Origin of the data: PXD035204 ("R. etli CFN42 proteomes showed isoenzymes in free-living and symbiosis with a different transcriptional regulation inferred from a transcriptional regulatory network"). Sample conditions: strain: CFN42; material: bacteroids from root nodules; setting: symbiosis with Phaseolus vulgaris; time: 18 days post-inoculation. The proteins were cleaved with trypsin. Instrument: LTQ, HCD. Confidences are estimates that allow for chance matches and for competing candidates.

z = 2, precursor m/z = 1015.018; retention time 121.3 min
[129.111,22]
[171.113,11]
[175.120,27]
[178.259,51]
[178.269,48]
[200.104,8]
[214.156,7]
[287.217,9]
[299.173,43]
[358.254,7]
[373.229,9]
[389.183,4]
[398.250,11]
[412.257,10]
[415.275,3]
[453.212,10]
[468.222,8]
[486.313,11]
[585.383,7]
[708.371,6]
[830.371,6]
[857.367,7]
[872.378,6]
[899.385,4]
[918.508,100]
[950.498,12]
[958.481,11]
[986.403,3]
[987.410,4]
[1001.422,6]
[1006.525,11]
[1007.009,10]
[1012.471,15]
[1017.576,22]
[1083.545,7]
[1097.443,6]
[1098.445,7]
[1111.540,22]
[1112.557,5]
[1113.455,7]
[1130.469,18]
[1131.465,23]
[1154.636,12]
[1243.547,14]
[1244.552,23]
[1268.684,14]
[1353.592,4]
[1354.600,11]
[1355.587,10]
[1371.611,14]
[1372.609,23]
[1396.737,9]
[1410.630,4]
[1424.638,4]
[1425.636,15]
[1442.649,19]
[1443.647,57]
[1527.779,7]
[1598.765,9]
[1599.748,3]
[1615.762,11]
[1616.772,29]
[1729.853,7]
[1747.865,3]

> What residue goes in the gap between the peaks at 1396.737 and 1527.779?
The peaks are 131.042 apart, matching methionine (M) with residue mass 131.040.

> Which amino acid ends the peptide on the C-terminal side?
That is arginine (R).

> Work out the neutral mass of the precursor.
2028.021 Da, i.e. (m/z − 1.00728) × 2.

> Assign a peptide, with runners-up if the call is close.
LPAGYMQNHVPLGLYAER
Certainty: 0.90

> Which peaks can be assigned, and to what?
175.120 y1+ | 708.371 y6+ | 918.508 y8+ | 1017.576 y9+ | 1154.636 y10+ | 1268.684 y11+ | 1396.737 y12+ | 1527.779 y13+ | 1747.865 y15+ | 958.481 y17++ | 1012.471 b9+ | 1111.540 b10+ | 1729.853 y15-H2O+ | 1083.545 a10+ | 389.183 int PAGY

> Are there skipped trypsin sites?
The peptide contains none.

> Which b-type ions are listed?
b9 and b10.

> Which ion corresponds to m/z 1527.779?
The ion y13+ gives the peak at m/z 1527.779; it corresponds to the last 13 residues (MQNHVPLGLYAER), charge 1+.

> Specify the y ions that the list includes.
y1, y6, y8, y9, y10, y11, y12, y13, y15 and y17.